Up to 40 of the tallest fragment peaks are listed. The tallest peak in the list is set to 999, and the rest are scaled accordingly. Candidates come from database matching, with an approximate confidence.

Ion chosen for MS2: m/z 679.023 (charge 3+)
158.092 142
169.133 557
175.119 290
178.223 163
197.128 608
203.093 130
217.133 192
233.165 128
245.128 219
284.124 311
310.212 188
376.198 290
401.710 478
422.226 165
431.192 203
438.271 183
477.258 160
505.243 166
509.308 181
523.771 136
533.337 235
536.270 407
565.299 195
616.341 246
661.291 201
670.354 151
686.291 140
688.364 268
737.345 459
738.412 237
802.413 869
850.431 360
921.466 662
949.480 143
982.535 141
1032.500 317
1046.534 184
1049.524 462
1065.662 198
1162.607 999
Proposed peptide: TPAFTAVLTSPFPASGM(ox)PVK - 35%; alternatively TPAFTAVLTSPFP(ox)ASGMPVK - 10%; alternatively TPAFTAVLTSPFPASGMP(ox)VK - 10%
Same sequence; the site is what is uncertain.
Neutral mass: 2034.047 Da
Fragment assignments, assuming the first:
  802.413 y(8)
  401.710 y(8)(2+)
  688.364 b(7)
  738.412 y(8)-CH4SO
  1046.534 y(10)
  670.354 b(7)-H2O
  949.480 y(9)
  982.535 y(10)-CH4SO
  523.771 y(10)(2+)

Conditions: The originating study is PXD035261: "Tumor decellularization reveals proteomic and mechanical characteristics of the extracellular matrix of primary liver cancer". Taxonomy: Homo sapiens. Proteins were proteolysed with trypsin. The instrument was Orbitrap Fusion Lumos, and the fragmentation method was HCD.